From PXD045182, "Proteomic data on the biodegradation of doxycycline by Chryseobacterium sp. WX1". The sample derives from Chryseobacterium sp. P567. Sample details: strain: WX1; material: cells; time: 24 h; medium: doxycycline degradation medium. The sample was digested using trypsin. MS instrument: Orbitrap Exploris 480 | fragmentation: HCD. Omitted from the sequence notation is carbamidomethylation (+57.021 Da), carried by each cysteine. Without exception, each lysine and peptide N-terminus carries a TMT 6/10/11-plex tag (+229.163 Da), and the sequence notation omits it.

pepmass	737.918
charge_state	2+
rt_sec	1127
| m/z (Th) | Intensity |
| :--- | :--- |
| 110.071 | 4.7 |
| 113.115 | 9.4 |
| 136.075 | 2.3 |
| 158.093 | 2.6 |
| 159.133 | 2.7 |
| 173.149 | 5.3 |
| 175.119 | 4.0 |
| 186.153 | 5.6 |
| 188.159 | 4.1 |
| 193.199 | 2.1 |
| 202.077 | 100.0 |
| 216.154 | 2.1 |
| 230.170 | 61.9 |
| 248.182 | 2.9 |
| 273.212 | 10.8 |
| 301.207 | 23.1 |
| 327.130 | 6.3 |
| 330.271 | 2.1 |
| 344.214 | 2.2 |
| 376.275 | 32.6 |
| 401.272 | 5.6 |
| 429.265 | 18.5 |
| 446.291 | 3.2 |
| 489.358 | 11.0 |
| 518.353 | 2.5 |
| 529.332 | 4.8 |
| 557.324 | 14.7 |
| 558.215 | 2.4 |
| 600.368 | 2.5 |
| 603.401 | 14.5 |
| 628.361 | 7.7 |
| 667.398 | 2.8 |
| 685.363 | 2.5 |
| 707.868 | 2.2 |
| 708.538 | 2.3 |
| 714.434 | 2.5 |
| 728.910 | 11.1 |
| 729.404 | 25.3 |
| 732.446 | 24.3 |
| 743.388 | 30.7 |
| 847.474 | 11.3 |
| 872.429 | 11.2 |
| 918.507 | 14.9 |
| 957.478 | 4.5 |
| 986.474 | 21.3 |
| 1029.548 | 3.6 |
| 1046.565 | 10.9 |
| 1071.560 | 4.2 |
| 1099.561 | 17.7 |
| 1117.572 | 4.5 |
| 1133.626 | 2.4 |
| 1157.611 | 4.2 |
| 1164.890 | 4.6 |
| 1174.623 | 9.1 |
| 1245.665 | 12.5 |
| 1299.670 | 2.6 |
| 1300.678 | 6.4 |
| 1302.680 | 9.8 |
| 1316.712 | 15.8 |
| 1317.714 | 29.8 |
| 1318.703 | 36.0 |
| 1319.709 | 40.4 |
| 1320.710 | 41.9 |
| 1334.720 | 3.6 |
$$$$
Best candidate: AQQADENLK - almost certain
Chemical formula: C57[13C]8H109N15[15N]2O21; Calculated monoisotopic mass: 1473.8193 Da; Matched intensity: 51%; Protein match: Type VI secretion system contractile sheath protein TssC (EU348_16560, A0A411DQQ7); Residues: 101-109; Measured neutral mass: 1473.821 Da; Residues the ladder does not order: none
Ions assigned: cleaved tag 230.170, a1 273.212, b1 301.207, y1 376.275, a2 401.272, b2 429.265, y2 489.358, a3 529.332, b3 557.324, a4 600.368, y3 603.401, b4 628.361, y4-H2O 714.434, precursor-H2O++ 728.910, precursor-NH3++ 729.404, y4 732.446, b5 743.388, y5 847.474, b6 872.429, y6 918.507, b7 986.474, y7-NH3 1029.548, y7 1046.565, a8 1071.560, b8 1099.561, y8 1174.623